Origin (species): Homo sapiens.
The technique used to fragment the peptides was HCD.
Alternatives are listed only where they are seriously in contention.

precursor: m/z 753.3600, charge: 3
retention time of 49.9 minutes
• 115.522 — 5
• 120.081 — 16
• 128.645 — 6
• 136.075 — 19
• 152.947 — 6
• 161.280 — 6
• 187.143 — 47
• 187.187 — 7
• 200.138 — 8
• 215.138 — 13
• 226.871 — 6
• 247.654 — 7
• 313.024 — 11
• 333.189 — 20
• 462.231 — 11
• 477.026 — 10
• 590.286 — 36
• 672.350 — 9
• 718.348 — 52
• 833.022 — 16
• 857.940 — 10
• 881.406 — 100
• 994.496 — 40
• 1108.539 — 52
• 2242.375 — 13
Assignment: TIQGGMIGNFMNIYQQEGTR (confidence 0.90)
Molecular formula: C96H152N28O31S2; Monoisotopic mass: 2257.0620 Da; Explained intensity: 77%; Taxon: Homo sapiens; Order not fixed by the main ion series: T1-I2, Q3-M11, G18-R20
Ion assignments: 333.189 [y3 +GTR], 462.231 [y4 +E], 590.286 [y5 +Q], 718.348 [y6 +Q], 881.406 [y7 +Y], 994.496 [y8 +I], 1108.539 [y9 +N], 215.138 [b2 +TI], 187.143 [a2], 120.081 [F immonium], 136.075 [Y immonium]